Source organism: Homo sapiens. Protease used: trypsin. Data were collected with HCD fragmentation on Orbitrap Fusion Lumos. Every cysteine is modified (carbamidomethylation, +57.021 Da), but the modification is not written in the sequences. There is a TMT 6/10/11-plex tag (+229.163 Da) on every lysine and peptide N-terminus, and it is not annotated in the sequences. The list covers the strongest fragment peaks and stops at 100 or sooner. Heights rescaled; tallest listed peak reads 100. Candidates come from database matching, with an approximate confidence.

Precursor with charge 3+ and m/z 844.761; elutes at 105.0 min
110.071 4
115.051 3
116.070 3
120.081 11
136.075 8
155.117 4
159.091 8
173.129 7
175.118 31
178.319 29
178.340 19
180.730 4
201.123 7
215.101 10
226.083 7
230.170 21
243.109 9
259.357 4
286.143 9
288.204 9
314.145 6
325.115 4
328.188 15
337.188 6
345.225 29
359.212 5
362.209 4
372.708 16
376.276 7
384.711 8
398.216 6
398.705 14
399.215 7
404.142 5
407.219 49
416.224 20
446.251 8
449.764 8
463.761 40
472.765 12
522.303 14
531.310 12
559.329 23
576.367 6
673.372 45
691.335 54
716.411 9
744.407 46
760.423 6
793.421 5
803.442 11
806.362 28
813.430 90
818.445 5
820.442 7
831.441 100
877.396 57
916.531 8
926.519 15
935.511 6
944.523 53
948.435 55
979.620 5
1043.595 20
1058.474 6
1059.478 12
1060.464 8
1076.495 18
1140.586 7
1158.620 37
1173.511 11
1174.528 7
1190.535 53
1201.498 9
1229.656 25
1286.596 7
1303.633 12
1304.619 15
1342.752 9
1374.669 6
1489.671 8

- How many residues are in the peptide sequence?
  A total of 21 residues.

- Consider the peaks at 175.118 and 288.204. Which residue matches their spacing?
  The residue matching the gap of 113.086 is leucine or isoleucine (L/I), residue mass 113.084.

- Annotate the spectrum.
  175.118 y1, 288.204 y2, 345.225 y3, 531.310 y4, 691.335 y5, 806.362 y6, 877.396 y7, 948.435 y8, 1076.495 y9, 1190.535 y10, 1303.633 y11, 1374.669 y12, 1489.671 y13, 359.212 b1, 446.251 b2, 559.329 b3, 673.372 b4, 744.407 b5, 831.441 b6, 944.523 b7, 1043.595 b8, 1158.620 b9, 1229.656 b10, 1342.752 b11, 1058.474 y9-H2O, 1059.478 y9-NH3, 1173.511 y10-NH3, 1286.596 y11-NH3, 813.430 b6-H2O, 926.519 b7-H2O, 716.411 a5, 803.442 a6, 916.531 a7, 173.129 int(SL-CO), 201.123 int(SL), 215.101 int(VD), 243.109 int(NQ), 314.145 int(NQA), 328.188 int(IVD), 404.142 int(CWG), 159.091 imm. W, 230.170 tag ion

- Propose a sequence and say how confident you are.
  ESLNASIVDAINQAADCWGIR - 0.99

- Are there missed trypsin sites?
  There are none.